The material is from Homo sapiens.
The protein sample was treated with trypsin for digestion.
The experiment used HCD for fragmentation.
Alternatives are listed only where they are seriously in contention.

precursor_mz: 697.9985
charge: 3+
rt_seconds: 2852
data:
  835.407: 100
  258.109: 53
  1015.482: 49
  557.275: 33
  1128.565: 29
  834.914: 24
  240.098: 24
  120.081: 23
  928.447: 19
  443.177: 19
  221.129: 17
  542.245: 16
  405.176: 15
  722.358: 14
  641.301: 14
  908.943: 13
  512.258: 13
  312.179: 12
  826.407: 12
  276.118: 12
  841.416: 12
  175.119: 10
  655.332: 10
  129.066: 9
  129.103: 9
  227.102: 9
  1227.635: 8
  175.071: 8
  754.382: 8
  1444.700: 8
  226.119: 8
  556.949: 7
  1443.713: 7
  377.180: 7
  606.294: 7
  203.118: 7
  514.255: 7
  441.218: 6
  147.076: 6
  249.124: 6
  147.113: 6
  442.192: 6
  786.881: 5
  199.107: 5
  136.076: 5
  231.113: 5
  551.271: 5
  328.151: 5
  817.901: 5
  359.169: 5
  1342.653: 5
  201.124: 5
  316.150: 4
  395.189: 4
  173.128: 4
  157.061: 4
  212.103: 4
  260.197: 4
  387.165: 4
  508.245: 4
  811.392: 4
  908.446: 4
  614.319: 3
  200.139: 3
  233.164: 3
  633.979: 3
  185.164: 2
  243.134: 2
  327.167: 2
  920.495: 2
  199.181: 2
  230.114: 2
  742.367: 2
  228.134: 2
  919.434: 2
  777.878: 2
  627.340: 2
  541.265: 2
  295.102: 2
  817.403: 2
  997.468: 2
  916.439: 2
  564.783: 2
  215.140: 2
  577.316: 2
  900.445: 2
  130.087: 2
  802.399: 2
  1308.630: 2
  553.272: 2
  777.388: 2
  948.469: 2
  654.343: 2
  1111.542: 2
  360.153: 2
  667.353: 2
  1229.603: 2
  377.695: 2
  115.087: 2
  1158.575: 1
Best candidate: SSTFPQ(+0.98)TDVLSSSLEAEHR
ID confidence: 0.99
Other candidates: nothing close
Calculated monoisotopic mass: 2090.9756 Da
Mass error: -0.9 ppm
Explained intensity: 70%
Backbone bonds with an ion: 17 of 18
Species: Homo sapiens
Measured neutral mass: 2090.974 Da
Stretches of unproven order: none
Ion assignments: imm F (120.08) | a2 (147.08) | b2-H2O (157.06) | int(LS-CO) (173.13) | b2 (175.07) | y1 (175.12) | int(PQ(+0.98)-CO) (199.11) | int(LS) (201.12) | int(LE-CO) (215.14) | int(TF-CO) (221.13) | int(PQ(+0.98)) (227.10) | int(TF-H2O) (231.11) | int(LE) (243.13) | int(TF) (249.12) | b3-H2O (258.11) | b3 (276.12) | y2 (312.18) | int(TDV) (316.15) | int(PQ(+0.98)T) (328.15) | y6^2 (377.70) | b4-H2O (405.18) | y3 (441.22) | int(PQ(+0.98)TD) (443.18) | y9^2 (508.25) | y4 (512.26) | int(PQ(+0.98)TDV) (542.25) | y10^2 (564.78) | y16^3 (606.29) | y11^2 (614.32) | y5 (641.30) | int(PQ(+0.98)TDVL) (655.33) | y13^2 (722.36) | y6 (754.38) | y14-H2O^2 (777.88) | y14^2 (786.88) | y15-H2O^2 (826.41) | y15^2 (835.41) | y7 (841.42) | y16^2 (908.94) | y8 (928.45) | y9-H2O (997.47) | y9 (1015.48) | y10-NH3 (1111.54) | y10 (1128.57) | y11 (1227.64) | y12 (1342.65) | y13 (1443.71)